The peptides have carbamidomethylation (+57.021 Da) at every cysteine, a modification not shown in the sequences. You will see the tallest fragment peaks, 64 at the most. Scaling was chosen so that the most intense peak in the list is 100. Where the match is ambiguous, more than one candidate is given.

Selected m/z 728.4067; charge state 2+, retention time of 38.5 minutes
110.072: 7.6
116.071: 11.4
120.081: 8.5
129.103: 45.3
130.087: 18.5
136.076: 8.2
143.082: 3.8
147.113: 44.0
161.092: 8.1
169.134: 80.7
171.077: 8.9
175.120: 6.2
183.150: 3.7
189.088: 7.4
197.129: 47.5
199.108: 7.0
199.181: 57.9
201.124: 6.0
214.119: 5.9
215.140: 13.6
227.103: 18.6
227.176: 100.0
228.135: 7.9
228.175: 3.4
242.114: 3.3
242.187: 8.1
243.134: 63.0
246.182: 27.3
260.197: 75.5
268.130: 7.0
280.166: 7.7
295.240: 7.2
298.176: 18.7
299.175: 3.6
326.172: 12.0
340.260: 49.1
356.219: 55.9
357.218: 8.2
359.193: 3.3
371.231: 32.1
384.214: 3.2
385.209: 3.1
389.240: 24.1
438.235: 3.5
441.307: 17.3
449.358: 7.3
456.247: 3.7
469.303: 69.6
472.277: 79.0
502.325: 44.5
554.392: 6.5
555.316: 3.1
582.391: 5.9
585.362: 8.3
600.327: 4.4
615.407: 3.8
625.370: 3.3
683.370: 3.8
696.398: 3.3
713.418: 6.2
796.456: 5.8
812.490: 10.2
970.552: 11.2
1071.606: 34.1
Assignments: 147.113 -> y1+ +K, 246.182 -> y2+ +V, 472.277 -> y4+ +PE, 585.362 -> y5+ +I, 713.418 -> y6+ +Q, 812.490 -> y7+ +V, 970.552 -> y9+ +SA, 1071.606 -> y10+ +T, 189.088 -> b2+ +ST, 385.209 -> b4+ +PV, 129.103 -> y1-H2O+, 130.087 -> y1-NH3+, 357.218 -> y3-H2O+, 696.398 -> y6-NH3+, 171.077 -> b2-H2O+, 268.130 -> b3-H2O+, 161.092 -> a2+, 280.166 -> int TPV-H2O, 298.176 -> int TPV, 326.172 -> int PEV, 359.193 -> int VTSA, 456.247 -> int PVTSA, 555.316 -> int PVTSAV
Hits:
1) STPVTSAVQIPEVK: very high, 99%
Chemical formula: C64H110N16O22
Monoisotopic mass: 1454.7981 Da
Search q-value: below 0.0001
Organism: Homo sapiens
Measured neutral mass: 1454.799 Da

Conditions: The sample under study is from Homo sapiens. Sample details: strain: Flp-In T-REx HEK293; material: cell lysate; genotype: stable expression of EGFP-CALCOCO1; treatment: bait: EGFP-CALCOCO1; extract: GFP immunoprecipitate. Digestion was done with trypsin. How were the spectra acquired? On Q Exactive, using HCD.